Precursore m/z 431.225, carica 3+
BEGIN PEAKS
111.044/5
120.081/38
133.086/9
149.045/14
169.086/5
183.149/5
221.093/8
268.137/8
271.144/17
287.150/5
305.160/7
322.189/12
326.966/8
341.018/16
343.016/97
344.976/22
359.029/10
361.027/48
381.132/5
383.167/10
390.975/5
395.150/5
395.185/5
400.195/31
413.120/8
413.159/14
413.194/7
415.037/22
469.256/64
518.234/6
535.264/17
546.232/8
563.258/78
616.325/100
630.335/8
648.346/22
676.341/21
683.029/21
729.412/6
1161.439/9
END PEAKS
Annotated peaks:
y4 616.325
b4 563.258
y3 469.256
imm(F) 120.081
b3 400.195
a5 648.346
b5 676.341
a4 535.264
y2 322.189
b3-NH3 383.167
b4-NH3 546.232
y2-NH3 305.160
y5 729.412
Call: QRDYIFFRF (almost certain, 99%)
Modifications: none
Molecular formula: C63H86N16O14
Intensity explained: 51%
Backbone bonds with an ion: 5 of 8
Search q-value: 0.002
Organism: Homo sapiens
Measured neutral mass: 1290.653 Da
Residues the ladder does not order: Q1-D3, R8-F9

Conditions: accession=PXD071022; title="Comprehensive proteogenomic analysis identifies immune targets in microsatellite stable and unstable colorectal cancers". The sample comes from Homo sapiens. Recorded for this sample: material: primary tumor tissue (colon); clinical group: colorectal adenocarcinoma; extract: HLA class I peptides (W6/32 immunoprecipitation). Enzyme field: none; sample not digested. Instrument of acquisition: Orbitrap Ascend.